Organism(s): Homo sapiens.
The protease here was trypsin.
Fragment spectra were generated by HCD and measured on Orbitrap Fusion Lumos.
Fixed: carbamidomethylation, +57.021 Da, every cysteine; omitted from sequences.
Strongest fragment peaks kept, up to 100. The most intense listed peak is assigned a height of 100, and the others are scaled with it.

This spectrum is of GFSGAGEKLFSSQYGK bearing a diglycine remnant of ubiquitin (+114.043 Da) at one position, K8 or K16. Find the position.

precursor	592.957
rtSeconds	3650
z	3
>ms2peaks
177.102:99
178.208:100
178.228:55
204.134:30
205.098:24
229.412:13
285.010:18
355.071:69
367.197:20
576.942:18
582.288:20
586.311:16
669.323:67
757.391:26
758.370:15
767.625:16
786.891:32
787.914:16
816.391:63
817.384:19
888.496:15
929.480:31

For y6+ at 669.323, y7+ at 816.391 and y8+ at 929.480, K8 gives a match and placement on K16 gives none. The modification lies on K8, hence GFSGAGEK[GG]LFSSQYGK.

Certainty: confident
Annotated peaks: 177.102 (a2+), 204.134 (y2+), 205.098 (b2+), 367.197 (y3+), 582.288 (y5+), 586.311 (y9++), 669.323 (y6+), 786.891 (y14++), 816.391 (y7+), 929.480 (y8+)